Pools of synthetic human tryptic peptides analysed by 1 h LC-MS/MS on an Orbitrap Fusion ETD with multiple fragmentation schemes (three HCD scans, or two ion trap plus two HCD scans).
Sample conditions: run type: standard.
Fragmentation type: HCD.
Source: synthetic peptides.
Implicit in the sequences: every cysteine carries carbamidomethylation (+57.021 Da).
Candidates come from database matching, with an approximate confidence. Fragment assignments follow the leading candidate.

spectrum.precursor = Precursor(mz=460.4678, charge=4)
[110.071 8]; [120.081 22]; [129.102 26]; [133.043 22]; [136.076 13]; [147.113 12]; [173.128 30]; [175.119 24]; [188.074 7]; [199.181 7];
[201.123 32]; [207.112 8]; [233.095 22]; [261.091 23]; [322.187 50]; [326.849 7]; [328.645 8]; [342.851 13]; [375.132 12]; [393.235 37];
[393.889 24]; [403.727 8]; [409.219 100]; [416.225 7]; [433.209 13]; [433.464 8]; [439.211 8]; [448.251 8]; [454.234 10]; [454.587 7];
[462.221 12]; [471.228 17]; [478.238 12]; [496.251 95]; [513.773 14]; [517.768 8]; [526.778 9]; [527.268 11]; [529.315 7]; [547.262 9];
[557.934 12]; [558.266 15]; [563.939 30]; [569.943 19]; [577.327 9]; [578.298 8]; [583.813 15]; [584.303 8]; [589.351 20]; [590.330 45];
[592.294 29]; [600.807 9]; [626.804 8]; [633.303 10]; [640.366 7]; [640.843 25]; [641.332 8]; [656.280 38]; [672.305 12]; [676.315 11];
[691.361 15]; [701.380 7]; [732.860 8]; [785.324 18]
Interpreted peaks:
175.12: y1 +R
322.19: y2 +F
409.22: y3 +S
496.25: y4 +S
656.28: y5 +C
328.65: y5++
785.32: y6 +E
676.32: y11++
732.86: y12++ +L
569.94: y14+++ +EN
261.09: b2 +ME
375.13: b3 +N
471.23: b8++
592.29: b10++ +IE
672.31: b11++ +C
478.24: y4-H2O
462.22: b8-H2O++
233.10: a2
173.13: int. SI-CO
201.12: int. SI
110.07: immonium H
120.08: immonium F
133.04: immonium C(cam)
Proposed sequence: MENLTKHSIECSSFR (0.99)
Mods: only the fixed ones
Calculated monoisotopic mass: 1837.8451 Da
Mass error: -1.6 ppm
Explained intensity: 54%
Bond coverage: 11 of 14
Residues the ladder does not order: T5-S8